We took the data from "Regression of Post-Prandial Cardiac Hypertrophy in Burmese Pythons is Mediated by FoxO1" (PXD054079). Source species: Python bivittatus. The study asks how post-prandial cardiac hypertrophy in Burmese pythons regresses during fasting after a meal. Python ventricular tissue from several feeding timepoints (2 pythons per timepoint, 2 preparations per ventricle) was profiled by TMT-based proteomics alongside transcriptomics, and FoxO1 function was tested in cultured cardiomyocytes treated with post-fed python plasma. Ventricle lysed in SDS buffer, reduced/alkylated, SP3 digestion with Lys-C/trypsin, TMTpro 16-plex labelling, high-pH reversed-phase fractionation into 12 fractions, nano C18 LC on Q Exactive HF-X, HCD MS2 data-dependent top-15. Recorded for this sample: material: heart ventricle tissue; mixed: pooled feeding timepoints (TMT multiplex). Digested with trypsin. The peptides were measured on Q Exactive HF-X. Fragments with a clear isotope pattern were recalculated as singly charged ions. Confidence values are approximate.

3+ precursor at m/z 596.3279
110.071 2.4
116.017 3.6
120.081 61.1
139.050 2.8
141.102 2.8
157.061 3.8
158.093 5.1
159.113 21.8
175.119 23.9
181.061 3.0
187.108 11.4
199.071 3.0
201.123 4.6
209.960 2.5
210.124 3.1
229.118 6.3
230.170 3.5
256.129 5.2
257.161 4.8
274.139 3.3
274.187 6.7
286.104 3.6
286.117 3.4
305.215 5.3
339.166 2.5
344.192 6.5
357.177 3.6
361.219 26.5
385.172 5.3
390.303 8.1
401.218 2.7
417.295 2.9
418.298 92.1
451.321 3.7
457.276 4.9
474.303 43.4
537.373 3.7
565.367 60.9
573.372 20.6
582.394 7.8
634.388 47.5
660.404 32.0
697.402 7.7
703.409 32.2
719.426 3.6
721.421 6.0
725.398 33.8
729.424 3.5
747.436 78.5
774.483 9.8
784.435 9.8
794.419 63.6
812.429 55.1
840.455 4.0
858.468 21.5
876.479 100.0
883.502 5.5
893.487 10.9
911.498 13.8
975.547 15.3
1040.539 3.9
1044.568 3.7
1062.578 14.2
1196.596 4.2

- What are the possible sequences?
  (tmtpro)-LFC(cam)SVESSVLSVR (99%)

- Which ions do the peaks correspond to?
  120.081 (Imm-F), 158.093 (y1-NH3), 159.113 (internal-SV-CO), 175.119 (y1), 187.108 (internal-SV), 201.123 (internal-LS), 229.118 (internal-VE), 256.129 (internal-SSV-H2O), 257.161 (y2-NH3), 274.139 (internal-SSV), 274.187 (y2), 305.215 (whole tag), 344.192 (y3-NH3), 361.219 (y3), 390.303 (a1), 418.298 (b1), 457.276 (y4-NH3), 474.303 (y4), 537.373 (a2), 565.367 (b2), 573.372 (y5), 660.404 (y6), 697.402 (a3), 725.398 (b3), 729.424 (y7-H2O), 747.436 (y7), 784.435 (a4), 794.419 (b4-H2O), 812.429 (b4), 858.468 (y8-H2O), 876.479 (y8), 883.502 (a5), 893.487 (b5-H2O), 911.498 (b5), 975.547 (y9), 1040.539 (b6), 1044.568 (y10-H2O), 1062.578 (y10), 1196.596 (b8-H2O)

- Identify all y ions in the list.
  y1, y2, y3, y4, y5, y6, y7, y8, y9 and y10.

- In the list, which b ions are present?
  b1, b2, b3, b4, b5 and b6.